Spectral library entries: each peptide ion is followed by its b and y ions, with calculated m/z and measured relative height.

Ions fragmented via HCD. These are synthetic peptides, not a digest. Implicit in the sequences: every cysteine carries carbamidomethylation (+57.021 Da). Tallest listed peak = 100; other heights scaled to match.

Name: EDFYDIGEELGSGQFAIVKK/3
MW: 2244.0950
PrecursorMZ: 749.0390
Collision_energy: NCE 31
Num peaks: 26
147.1128 11 y1
245.0768 37 b2
275.2078 18 y2
374.2762 19 y3
392.1452 15 b3
487.3603 8 y4
517.8033 11 y10++
558.3973 5 y5
574.3453 11 y11++
638.8666 10 y12++
670.2355 3 b5
703.3879 7 y13++
705.4658 7 y6
731.8986 100 y14++
788.4407 44 y15++
833.5244 3 y7
845.9542 75 y16++
890.5458 15 y8
927.4858 46 y17++
977.5778 12 y9
1001.0200 19 y18++
1034.5994 56 y10
1058.5334 7 y19++
1147.6833 19 y11
1276.7260 7 y12
1462.7900 6 y14

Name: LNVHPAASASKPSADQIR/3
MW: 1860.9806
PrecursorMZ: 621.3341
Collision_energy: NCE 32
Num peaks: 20
175.1190 13 y1
228.1343 24 b2
288.2030 5 y2
393.7089 37 y7++
416.2616 12 y3
457.7563 5 y8++
464.2616 22 b4
501.2724 4 y9++
602.3256 8 y5
615.8255 6 y12++
689.3577 23 y6
699.8704 68 y14++
703.3886 5 b7
768.3999 14 y15++
786.4105 100 y7
790.4206 8 b8
861.4577 10 b9
948.4897 15 b10
1001.5374 10 y9
1076.5847 7 b11

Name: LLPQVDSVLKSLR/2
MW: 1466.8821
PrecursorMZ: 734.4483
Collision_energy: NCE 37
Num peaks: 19
175.1190 18 y1
227.1754 8 b2
288.2030 4 y2
375.2350 17 y3
401.7609 4 y7++
452.2867 1 b4
459.2744 2 y8++
503.3300 18 y4
508.8086 6 y9++
572.8379 13 y10++
616.4141 29 y5
621.3643 68 y11++
677.9062 2 y12++
715.4825 12 y6
802.5145 56 y7
917.5414 76 y8
1016.6099 100 y9
1144.6685 26 y10
1241.7212 41 y11